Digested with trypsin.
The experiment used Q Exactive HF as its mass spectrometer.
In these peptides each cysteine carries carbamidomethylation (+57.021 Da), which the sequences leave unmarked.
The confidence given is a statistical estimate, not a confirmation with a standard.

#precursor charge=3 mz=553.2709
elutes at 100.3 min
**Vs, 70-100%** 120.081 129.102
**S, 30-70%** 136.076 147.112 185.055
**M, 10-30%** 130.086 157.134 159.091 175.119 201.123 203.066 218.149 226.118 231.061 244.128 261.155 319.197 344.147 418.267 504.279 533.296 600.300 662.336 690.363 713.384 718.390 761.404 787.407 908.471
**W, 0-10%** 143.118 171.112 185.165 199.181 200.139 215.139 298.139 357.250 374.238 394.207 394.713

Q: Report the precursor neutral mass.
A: Subtract 1.00728 from the m/z and multiply the result by 3: 1656.791 Da.

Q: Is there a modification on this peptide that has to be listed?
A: None.

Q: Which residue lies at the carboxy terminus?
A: That is lysine (K).

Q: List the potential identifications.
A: DDIYDKFVEDVTAK
Estimated probability: 99%

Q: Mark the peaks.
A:
ion	m/z
imm F	120.081
y1-H2O+	129.102
y1-NH3+	130.086
imm Y	136.076
y1+	147.112
y2-H2O+	200.139
y2-NH3+	201.123
a2+	203.066
y2+	218.149
b2+	231.061
internal-DK	244.128
y3+	319.197
b3+	344.147
y4+	418.267
internal-KFVE	504.279
y5+	533.296
y6+	662.336
y7+	761.404
y8+	908.471

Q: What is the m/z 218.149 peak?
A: m/z 218.149 represents y2+, namely the last 2 residues (AK), charge 1+.

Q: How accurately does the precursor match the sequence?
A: The expected m/z is 553.2700, making the error +1.6 ppm.

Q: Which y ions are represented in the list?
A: y1, y2, y3, y4, y5, y6, y7 and y8.

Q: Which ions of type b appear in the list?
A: b2 and b3.